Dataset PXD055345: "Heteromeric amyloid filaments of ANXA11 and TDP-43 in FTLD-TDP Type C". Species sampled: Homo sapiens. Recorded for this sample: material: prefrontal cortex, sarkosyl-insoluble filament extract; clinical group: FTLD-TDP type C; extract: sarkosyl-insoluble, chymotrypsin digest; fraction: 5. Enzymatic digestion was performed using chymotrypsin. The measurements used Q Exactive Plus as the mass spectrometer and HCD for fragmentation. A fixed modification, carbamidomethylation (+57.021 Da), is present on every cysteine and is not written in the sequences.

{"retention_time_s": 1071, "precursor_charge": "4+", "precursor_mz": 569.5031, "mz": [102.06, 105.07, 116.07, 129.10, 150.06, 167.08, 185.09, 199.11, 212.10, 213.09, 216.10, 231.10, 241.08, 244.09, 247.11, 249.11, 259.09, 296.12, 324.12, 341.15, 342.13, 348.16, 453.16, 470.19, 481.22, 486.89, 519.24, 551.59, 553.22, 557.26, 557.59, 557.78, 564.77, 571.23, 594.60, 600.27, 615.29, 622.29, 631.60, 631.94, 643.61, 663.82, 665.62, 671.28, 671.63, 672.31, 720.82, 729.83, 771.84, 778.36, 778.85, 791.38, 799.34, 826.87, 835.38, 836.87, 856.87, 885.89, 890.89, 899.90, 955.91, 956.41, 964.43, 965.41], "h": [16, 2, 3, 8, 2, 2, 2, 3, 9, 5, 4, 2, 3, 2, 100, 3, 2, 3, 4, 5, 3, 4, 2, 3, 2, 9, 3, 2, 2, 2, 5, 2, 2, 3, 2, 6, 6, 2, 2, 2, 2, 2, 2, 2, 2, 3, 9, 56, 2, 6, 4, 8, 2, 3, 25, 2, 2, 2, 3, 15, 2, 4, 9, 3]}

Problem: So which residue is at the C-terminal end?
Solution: That is methionine (M).

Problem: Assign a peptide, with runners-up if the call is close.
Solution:
* SQDNRKKEQDGGDPNEETPM (confident)

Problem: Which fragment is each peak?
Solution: 150.06 y1 | 247.11 y2 | 348.16 y3 | 216.10 b2 | 557.78 b9++ | 615.29 b10++ | 672.31 b12++ | 729.83 b13++ | 486.89 b13+++ | 778.36 b14++ | 519.24 b14+++ | 835.38 b15++ | 557.26 b15+++ | 899.90 b16++ | 600.27 b16+++ | 964.43 b17++ | 720.82 b13-H2O++ | 826.87 b15-NH3++ | 890.89 b16-H2O++ | 955.91 b17-NH3++ | 185.09 int(DP-CO) | 199.11 int(TP) | 212.10 int(PN) | 213.09 int(DP) | 231.10 int(ET) | 241.08 int(EE-H2O) | 244.09 int(QD) | 259.09 int(EE) | 341.15 int(PNE) | 470.19 int(PNEE) | 571.23 int(PNEET) | 102.06 imm. E | 557.59 b15+++ isotope | 956.41 b17-NH3++ isotope

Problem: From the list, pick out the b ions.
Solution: b2, b9, b10, b12, b13, b14, b15, b16 and b17.

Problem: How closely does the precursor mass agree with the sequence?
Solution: Error +0.6 ppm vs. calculated m/z 569.5027.

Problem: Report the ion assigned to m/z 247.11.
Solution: The identity of the m/z 247.11 peak is y2: the last 2 residues (PM), charge 1+.

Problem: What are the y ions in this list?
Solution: y1, y2 and y3.